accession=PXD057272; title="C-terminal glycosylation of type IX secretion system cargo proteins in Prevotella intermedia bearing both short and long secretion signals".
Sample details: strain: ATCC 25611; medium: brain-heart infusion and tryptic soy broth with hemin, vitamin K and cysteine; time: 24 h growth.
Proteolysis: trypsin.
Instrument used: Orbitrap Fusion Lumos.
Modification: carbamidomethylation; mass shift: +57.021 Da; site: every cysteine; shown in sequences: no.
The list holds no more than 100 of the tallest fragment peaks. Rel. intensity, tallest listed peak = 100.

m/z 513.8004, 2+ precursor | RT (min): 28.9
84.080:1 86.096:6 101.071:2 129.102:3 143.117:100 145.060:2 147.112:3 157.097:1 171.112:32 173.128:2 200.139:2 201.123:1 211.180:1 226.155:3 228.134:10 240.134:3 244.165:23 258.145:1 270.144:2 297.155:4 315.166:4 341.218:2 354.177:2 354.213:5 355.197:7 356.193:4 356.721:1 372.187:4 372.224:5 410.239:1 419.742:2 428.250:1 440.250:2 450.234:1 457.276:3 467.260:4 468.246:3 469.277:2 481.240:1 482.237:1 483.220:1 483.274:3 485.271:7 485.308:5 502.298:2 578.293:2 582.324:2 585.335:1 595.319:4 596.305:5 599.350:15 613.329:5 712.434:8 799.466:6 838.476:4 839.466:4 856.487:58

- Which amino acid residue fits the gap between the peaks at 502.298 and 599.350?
  The observed gap, 97.052, agrees with the residue mass of proline (P), 97.053.

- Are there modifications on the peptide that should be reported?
  None.

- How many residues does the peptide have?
  A total of 10 residues.

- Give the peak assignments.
  y1+ 147.112; y4+ 502.298; y5+ 599.350; y6+ 712.434; y6++ 356.721; y8+ 856.487; b2+ 171.112; b3+ 258.145; b4+ 315.166; b5+ 428.250; y1-H2O+ 129.102; y4-NH3+ 485.271; y5-NH3+ 582.324; y8-H2O+ 838.476; y8-NH3+ 839.466; y8-H2O++ 419.742; b3-H2O+ 240.134; b4-H2O+ 297.155; b5-H2O+ 410.239; a2+ 143.117; int(GS) 145.060; int(NI-CO) 200.139; int(NI) 228.134; int(SGLP) 355.197; int(NIQ) 356.193; immonium K-NH3 84.080; immonium L/I 86.096; immonium Q 101.071

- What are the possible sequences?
  IGSGLPNIQK
Match confidence: 98%

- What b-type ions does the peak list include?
  b2, b3, b4 and b5.

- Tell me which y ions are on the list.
  y1, y4, y5, y6 and y8.